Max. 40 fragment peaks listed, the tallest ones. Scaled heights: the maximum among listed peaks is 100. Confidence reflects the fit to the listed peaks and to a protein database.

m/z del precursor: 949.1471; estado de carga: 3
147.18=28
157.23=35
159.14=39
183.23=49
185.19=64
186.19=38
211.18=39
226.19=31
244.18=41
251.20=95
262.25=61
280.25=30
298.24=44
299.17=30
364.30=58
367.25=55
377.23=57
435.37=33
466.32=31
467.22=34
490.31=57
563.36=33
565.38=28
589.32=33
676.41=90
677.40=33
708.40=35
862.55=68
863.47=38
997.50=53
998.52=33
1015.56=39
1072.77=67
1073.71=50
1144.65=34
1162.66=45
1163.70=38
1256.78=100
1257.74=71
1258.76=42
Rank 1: LHLAGTDYGSFLANEPSPLSVSVIDDK
Estimated probability: 0.99
Modified residues: none; Matched intensity: 62%; Backbone bonds with an ion: 15 of 26; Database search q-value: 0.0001; Protein match: V-type proton ATPase subunit (409946, A0A7M7R3U8); Observed mass: 2844.419 Da; Residues whose order the peaks leave open: L1-H2, G5-D7, Y8-S10, L12-E15, P16-S17, P18-L19, S20-V21
Fragment matches:
y12: 1256.78
b2: 251.20
y6: 676.41
y12 13C: 1257.74
y8: 862.55
y10: 1072.77
y2: 262.25
b3: 364.30
y3: 377.23
y4: 490.31
y10 13C: 1073.71
b11: 1162.66
b10: 1015.56
b11 13C: 1163.70
y8 13C: 863.47
b7: 708.40
b11-H2O: 1144.65
b4: 435.37
y5: 589.32
y6 13C: 677.40
a6: 565.38
y1: 147.18

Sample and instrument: The sample derives from Apis mellifera. The peptides result from digestion with trypsin. Instrument: Orbitrap Exploris 240, HCD. Fragments were measured at unit resolution, so match them within 0.5 m/z.